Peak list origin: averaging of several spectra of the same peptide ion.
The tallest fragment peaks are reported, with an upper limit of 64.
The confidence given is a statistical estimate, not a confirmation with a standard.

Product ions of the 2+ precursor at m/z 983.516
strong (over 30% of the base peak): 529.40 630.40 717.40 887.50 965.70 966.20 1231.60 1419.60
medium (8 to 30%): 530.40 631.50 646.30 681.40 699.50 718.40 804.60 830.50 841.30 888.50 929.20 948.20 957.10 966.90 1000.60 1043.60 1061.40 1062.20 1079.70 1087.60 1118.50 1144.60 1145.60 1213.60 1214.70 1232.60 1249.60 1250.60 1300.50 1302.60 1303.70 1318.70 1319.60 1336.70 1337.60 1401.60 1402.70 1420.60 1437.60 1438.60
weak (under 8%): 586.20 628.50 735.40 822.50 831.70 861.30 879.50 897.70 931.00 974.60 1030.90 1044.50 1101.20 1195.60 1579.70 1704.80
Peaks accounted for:
* 529.40 = y5
* 630.40 = y6
* 717.40 = y7
* 830.50 = y8
* 887.50 = y9
* 1000.60 = y10
* 1087.60 = y11
* 1144.60 = y12
* 1231.60 = y13
* 1302.60 = y14
* 1579.70 = y17
* 897.70 = y19++
* 948.20 = y20++
* 735.40 = b8
* 822.50 = b9
* 879.50 = b10
* 1249.60 = b14
* 1336.70 = b15
* 1437.60 = b16
* 1704.80 = b19
* 1213.60 = y13-H2O
* 646.30 = b7-H2O
* 861.30 = b10-H2O
* 1118.50 = b13-H2O
* 1318.70 = b15-H2O
* 1419.60 = b16-H2O
* 974.60 = p-H2O++
* 530.40 = y5 iso1
* 631.50 = y6 iso1
* 718.40 = y7 iso1
* 888.50 = y9 iso1
* 1145.60 = y12 iso1
* 1214.70 = y13-H2O iso1
* 1232.60 = y13 iso1
* 1250.60 = b14 iso1
* 1303.70 = y14 iso1
* 1319.60 = b15-H2O iso1
* 1337.60 = b15 iso1
* 1420.60 = b16-H2O iso1
* 1438.60 = b16 iso1
ID: ATLTGGYASGSIGLSTPGLSR
Confidence in the match: confident, 99%
Modifications: none
Bonds covered: 14 of 20
Taxon: Schizosaccharomyces pombe
Order not fixed by the main ion series: L3-T4, G5-Y7, P17-L19, S20-R21

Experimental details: organism=Schizosaccharomyces pombe. The fragmentation method was CID. Fragment tolerance: 0.5 m/z.